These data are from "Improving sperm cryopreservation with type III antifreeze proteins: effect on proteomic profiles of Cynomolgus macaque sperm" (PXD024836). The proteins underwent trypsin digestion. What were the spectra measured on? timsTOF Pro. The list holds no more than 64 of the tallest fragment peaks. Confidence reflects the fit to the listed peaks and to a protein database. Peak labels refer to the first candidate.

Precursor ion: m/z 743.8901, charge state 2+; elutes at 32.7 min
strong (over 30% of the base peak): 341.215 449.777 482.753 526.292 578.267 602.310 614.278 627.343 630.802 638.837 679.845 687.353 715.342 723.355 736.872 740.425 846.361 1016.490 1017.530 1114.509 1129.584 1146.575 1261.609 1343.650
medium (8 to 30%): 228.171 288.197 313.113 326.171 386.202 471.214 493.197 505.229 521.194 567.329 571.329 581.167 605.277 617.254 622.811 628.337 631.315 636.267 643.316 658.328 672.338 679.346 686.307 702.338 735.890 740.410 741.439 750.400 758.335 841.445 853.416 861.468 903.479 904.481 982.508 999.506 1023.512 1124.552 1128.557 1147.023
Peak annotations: y4+ at 526.292; y5+ +T at 627.343; y6+ +L at 740.425; y7+ +Y at 903.479; y8+ +N at 1017.530; y9+ +E at 1146.575; y10++ +N at 630.802; y11++ +L at 687.353; b3+ +ILN at 341.215; y8-H2O+ at 999.506; y9-H2O+ at 1128.557; internal-LNEN at 471.214; internal-NENY at 521.194; y7+ isotope at 904.481
Rank 1: ILNENYLTELHK (99%)
Modified residues: none | Chemical formula: C67H107N17O21 | Calculated mass: 1485.7827 Da | Precursor error: -11.5 ppm | Explained intensity: 30% | Specificity: one end was not made by the enzyme | Order not fixed by the main ion series: E9-K12